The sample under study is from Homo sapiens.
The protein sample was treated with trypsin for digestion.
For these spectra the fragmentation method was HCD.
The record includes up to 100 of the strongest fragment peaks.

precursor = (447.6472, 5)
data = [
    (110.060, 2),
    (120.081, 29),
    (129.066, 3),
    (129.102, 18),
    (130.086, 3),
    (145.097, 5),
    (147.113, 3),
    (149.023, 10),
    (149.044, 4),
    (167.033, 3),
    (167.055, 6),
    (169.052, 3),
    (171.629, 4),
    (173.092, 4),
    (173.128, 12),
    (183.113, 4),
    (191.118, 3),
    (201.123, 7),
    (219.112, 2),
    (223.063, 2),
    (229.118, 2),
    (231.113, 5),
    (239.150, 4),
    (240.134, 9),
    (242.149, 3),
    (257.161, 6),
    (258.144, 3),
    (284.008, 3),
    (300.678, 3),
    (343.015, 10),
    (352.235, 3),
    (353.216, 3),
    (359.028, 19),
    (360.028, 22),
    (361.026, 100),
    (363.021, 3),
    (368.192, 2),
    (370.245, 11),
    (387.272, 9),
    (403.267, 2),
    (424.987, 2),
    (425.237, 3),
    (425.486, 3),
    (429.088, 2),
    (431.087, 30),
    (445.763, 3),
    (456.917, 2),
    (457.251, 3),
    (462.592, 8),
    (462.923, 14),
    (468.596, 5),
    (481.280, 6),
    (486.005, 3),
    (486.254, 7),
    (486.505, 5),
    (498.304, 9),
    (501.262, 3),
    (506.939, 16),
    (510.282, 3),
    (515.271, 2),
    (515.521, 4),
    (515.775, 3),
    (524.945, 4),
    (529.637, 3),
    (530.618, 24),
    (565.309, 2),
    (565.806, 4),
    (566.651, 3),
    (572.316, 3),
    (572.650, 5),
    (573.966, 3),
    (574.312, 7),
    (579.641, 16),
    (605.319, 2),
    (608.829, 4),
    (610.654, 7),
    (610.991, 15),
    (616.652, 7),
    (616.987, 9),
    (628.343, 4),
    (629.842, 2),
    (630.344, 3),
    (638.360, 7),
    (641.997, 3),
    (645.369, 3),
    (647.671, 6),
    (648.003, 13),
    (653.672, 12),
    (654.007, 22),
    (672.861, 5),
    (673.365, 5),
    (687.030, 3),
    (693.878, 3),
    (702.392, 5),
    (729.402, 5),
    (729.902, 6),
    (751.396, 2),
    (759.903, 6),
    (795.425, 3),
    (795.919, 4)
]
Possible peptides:
- KQIQFADQKQEFNKRPTK | 99%
Mods: none; Chemical formula: C99H160N30O29; Calculated monoisotopic mass: 2233.1967 Da; Share of listed intensity explained: 31%; From protein: Adenosylhomocysteinase 3 (AHCYL2, Q96HN2); Protein positions: 121-138; Species: Homo sapiens
Assigned peaks:
y1 147.113
y7^2 445.763
y8^2 510.282
y9^2 574.312
y10^2 638.360
y11^2 702.392
y11^3 468.596
y12^2 759.903
y12^3 506.939
y13^2 795.425
y13^3 530.618
y14^3 579.641
b2 257.161
b3 370.245
b4 498.304
b5 645.369
y1-H2O 129.102
y1-NH3 130.086
y9-H2O^2 565.309
y9-NH3^2 565.806
y10-NH3^2 629.842
y11-NH3^2 693.878
y12-NH3^2 751.396
b2-H2O 239.150
b2-NH3 240.134
b2-H2O^2 120.081
b3-H2O 352.235
b3-NH3 353.216
b4-NH3 481.280
b5-NH3 628.343
y10-NH3^2+i 630.344
y13^2+i 795.919